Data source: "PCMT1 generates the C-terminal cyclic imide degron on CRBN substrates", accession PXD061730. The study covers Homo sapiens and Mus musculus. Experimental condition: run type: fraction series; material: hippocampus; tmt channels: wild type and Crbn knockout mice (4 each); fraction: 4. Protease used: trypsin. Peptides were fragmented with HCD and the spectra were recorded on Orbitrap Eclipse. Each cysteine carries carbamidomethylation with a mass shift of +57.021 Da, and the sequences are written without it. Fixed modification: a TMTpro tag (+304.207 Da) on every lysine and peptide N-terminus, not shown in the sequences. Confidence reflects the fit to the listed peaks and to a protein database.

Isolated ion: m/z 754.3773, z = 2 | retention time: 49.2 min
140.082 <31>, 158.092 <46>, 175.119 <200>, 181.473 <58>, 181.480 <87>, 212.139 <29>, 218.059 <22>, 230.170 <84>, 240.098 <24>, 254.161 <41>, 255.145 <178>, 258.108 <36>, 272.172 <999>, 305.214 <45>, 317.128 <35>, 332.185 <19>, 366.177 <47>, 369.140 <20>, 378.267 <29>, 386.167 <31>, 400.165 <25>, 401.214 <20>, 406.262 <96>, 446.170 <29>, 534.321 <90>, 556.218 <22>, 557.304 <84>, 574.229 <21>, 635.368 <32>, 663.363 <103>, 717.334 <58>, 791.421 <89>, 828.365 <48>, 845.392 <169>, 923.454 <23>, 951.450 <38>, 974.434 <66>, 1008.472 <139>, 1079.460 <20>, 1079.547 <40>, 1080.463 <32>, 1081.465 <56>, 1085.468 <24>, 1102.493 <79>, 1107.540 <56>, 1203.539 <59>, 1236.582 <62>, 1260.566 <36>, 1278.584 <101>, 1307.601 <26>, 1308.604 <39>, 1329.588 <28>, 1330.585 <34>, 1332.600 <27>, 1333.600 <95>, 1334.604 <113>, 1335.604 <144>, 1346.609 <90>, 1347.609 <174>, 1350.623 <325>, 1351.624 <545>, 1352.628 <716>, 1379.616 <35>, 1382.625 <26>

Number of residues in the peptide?
The peptide has 10 residues.

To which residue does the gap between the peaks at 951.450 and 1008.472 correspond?
Taking the difference yields 57.022, in agreement with glycine (G), residue mass 57.021.

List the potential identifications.
TQEQCGVEPR
Chance of being right: 99%

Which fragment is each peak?
y2 = 272.17 | y1 = 175.12 | y2-NH3 = 255.15 | y7 = 845.39 | b6 = 1008.47 | b3 = 663.36 | b1 = 406.26 | b2 = 534.32 | b4 = 791.42 | y5 = 557.30 | y9 = 1102.49 | y8 = 974.43 | b8 = 1236.58 | y6 = 717.33 | b7 = 1107.54 | y7-NH3 = 828.37 | y1-NH3 = 158.09 | tag ion = 305.21 | y2-H2O = 254.16 | a7 = 1079.55 | b5 = 951.45 | internal QE = 258.11 | internal CGV = 317.13 | a3 = 635.37 | internal QEQ = 386.17 | a1 = 378.27 | internal CGVE = 446.17 | y9-NH3 = 1085.47 | internal QE-H2O = 240.10 | a5 = 923.45 | internal CG = 218.06 | y3 = 401.21

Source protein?
Protein phosphatase 1 regulatory subunit 1A (Ppp1r1a, Q9ERT9, Mus musculus), residues 143 to 152.